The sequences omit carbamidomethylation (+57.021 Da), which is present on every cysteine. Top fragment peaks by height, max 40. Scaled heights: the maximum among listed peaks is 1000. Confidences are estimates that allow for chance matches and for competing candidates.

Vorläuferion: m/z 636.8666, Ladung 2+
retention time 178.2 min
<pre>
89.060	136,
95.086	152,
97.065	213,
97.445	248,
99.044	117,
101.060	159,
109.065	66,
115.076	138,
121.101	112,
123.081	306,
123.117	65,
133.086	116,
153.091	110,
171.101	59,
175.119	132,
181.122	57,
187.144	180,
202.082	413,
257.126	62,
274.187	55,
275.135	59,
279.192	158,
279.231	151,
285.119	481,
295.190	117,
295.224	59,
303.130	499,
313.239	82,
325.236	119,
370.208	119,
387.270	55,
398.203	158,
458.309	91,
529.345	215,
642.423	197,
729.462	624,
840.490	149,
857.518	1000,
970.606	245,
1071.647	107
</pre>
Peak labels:
175.119 → y1
274.187 → y2
387.270 → y3
458.309 → y4
529.345 → y5
642.423 → y6
729.462 → y7
857.518 → y8
970.606 → y9
1071.647 → y10
202.082 → b2
303.130 → b3
840.490 → y8-17
285.119 → b3-18
398.203 → b4-18
275.135 → a3
Best hit: SNTIQSLAAIVR
Conf.: 0.99
Modifications: none
Explained intensity: 59%
Cleavages seen: 10 of 11
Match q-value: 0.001
From protein: Guanine nucleotide-binding protein G(o) subunit alpha (Gnao1, P18872)
Position in protein: 75-86
Organism: Mus musculus

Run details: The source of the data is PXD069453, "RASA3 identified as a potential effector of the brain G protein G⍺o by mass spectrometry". Origin (species): Mus musculus. Whole brain lysate pretreated with GDP or GTPγS; anti-Gαo or control IgG crosslinked-bead IP; short SDS-PAGE gel plug, in-gel trypsin digestion; nanoACQUITY UPLC C18, Q Exactive Plus DDA HCD. Sample details: material: whole brain lysate immunoprecipitate; treatment: anti-Gαo IP, GTPγS; dose: 100 µM nucleotide; extract: gel plug in-gel tryptic digest. The protease used was trypsin. Spectra were acquired by HCD fragmentation; the instrument was Q Exactive Plus.